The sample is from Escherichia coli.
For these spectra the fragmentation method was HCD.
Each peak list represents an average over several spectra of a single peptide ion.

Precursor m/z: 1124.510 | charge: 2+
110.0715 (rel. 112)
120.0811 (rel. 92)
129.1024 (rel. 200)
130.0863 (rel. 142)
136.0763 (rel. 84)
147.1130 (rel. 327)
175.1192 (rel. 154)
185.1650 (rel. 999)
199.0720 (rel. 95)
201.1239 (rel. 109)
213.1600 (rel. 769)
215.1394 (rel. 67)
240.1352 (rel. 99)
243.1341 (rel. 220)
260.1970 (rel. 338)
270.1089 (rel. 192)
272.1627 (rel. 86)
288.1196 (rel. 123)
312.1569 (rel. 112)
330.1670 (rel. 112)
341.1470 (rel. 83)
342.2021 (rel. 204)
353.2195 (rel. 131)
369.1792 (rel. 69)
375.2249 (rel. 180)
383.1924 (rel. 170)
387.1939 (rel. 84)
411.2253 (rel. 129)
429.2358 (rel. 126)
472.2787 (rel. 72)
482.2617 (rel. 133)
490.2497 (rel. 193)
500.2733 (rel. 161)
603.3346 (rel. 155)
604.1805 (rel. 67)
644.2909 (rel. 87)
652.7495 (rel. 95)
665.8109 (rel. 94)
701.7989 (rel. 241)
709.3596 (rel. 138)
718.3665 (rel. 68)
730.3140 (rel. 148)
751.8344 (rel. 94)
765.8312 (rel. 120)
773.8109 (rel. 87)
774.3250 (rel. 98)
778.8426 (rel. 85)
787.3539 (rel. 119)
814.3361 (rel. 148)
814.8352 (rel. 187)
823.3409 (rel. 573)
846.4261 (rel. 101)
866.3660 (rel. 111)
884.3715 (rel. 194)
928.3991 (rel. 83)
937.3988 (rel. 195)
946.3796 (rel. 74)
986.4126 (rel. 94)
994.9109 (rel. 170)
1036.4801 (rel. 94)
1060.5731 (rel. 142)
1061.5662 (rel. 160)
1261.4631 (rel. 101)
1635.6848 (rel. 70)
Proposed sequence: VLESAIANAEHNDGADIDDLK + a potassium ion in place of a proton (+37.956 Da) (site open)
Certainty: 0.99
Taxon: Escherichia coli
Annotated peaks:
m/z 110.0715: imm(H)
m/z 129.1024: y1-H2O
m/z 130.0863: y1-NH3
m/z 147.1130: y1
m/z 185.1650: a2
m/z 213.1600: b2
m/z 215.1394: int LE-CO
m/z 243.1341: int LE
m/z 260.1970: y2
m/z 270.1089: int ESA-H2O
m/z 272.1627: int SAI
m/z 288.1196: int ESA
m/z 312.1569: int LES-H2O
m/z 330.1670: int LES
m/z 342.2021: b3
m/z 375.2249: y3
m/z 411.2253: b4-H2O
m/z 429.2358: b4
m/z 472.2787: a5
m/z 482.2617: b5-H2O
m/z 490.2497: y4
m/z 500.2733: b5
m/z 603.3346: y5
m/z 644.2909: b12^2
m/z 701.7989: b13^2
m/z 718.3665: y6
m/z 730.3140: b14^2
m/z 765.8312: b15^2
m/z 773.8109: y14-H2O^2
m/z 774.3250: y14-H2O^2+i
m/z 814.3361: b16-H2O^2
m/z 814.8352: b16-NH3^2
m/z 823.3409: b16^2
m/z 846.4261: y8
m/z 866.3660: y16-NH3^2
m/z 928.3991: b18-H2O^2
m/z 937.3988: b18^2
m/z 986.4126: b19-NH3^2
m/z 994.9109: b19^2
m/z 1036.4801: b10
m/z 1635.6848: y15